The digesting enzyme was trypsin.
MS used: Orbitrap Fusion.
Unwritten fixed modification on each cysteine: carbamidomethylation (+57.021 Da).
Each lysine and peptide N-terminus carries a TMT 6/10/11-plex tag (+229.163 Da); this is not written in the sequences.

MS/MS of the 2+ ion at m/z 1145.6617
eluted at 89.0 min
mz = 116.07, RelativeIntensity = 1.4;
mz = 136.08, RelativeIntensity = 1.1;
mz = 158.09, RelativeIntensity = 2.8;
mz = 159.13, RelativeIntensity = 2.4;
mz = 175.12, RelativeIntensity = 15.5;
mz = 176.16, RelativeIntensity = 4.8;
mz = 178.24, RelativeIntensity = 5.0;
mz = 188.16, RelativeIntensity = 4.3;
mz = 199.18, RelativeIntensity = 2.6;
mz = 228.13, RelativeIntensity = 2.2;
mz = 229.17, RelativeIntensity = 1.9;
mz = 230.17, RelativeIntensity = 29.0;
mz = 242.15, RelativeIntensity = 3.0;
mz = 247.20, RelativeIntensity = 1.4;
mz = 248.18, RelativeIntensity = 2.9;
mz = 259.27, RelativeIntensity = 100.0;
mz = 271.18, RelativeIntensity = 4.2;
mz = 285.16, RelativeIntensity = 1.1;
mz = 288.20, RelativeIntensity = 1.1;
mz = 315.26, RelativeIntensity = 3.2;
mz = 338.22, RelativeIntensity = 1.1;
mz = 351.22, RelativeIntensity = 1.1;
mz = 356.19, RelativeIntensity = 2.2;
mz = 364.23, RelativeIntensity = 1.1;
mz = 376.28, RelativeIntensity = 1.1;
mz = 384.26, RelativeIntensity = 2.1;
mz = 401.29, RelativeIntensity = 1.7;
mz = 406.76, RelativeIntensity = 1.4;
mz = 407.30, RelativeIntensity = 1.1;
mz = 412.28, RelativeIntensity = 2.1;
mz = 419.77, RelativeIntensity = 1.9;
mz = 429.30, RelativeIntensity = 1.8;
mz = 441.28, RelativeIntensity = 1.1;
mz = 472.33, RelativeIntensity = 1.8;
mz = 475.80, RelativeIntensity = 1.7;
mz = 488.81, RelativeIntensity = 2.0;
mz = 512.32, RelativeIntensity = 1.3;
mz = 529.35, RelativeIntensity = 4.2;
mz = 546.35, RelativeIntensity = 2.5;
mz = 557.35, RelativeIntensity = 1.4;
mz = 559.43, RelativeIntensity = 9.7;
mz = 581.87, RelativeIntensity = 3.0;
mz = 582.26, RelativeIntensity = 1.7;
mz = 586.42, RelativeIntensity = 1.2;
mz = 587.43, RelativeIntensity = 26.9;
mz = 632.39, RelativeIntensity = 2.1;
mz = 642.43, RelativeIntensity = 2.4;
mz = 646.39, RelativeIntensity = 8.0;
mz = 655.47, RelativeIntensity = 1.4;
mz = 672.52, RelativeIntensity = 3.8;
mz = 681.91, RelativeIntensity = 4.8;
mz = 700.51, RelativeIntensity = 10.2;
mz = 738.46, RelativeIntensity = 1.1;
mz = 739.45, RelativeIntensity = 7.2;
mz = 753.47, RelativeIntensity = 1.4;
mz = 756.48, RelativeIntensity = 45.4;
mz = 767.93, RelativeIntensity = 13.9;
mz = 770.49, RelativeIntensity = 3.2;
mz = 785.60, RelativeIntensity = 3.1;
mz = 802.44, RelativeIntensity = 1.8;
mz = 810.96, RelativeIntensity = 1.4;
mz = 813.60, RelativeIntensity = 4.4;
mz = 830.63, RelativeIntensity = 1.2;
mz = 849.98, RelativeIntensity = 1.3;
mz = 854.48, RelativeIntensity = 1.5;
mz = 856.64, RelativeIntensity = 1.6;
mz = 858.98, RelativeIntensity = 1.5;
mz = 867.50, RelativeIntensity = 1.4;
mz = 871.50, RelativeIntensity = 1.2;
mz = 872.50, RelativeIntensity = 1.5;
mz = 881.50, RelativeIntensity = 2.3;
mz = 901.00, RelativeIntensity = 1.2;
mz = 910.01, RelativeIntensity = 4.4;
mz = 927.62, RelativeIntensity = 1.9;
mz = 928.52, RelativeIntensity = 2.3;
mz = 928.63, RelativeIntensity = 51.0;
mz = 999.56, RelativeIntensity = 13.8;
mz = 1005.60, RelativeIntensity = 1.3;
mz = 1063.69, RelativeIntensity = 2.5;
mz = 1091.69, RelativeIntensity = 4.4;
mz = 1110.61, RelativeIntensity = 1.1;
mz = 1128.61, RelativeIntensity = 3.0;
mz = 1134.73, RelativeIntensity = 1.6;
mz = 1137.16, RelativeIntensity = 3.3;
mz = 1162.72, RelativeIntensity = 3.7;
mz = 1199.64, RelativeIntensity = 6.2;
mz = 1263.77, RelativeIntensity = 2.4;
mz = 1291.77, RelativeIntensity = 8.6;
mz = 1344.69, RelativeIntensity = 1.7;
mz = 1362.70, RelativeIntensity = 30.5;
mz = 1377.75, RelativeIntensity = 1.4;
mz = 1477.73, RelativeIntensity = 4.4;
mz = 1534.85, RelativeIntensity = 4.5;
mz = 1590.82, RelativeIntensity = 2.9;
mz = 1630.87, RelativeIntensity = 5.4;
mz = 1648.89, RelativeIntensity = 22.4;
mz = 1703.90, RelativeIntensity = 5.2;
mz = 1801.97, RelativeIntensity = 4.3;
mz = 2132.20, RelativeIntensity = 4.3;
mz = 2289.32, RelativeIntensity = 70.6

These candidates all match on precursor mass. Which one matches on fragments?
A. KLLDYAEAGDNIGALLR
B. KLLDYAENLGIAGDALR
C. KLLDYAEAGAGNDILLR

A. A count of matched b and y ions gives 29 for A, 16 for B and 20 for C.

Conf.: very high, 99%
Fragment assignments: 928.63 b4; 756.48 y7; 1362.70 y13; 230.17 tag ion; 587.43 b1; 1648.89 b11; 175.12 y1; 767.93 b10^2; 999.56 y10; 700.51 b2; 559.43 a1; 1291.77 b7; 739.45 y7-NH3; 1199.64 y12; 1630.87 b11-H2O; 1703.90 y16; 681.91 b8^2; 1534.85 b10; 813.60 b3; 910.01 b13^2; 1091.69 b5; 1477.73 y14; 1801.97 b13-NH3; 271.18 y2-NH3; 529.35 y5; 672.52 a2; 1162.72 b6; 1137.16 precursor-NH3^2; 785.60 a3; 242.15 internal IGA; 1128.61 y11; 1590.82 y15; 158.09 y1-NH3; 1063.69 a5; 642.43 y6; 1263.77 a7; 881.50 b12^2; 928.52 y9; 228.13 internal NI; 356.19 internal NIGA; 384.26 y3-NH3; 472.33 y4; 401.29 y3; 1344.69 y13-H2O; 1134.73 a6; 872.50 b12-H2O^2; 854.48 y8-NH3; 512.32 y5-NH3; 871.50 y8; 901.00 b13-H2O^2; 136.08 Imm-Y; 288.20 y2; 285.16 internal NIG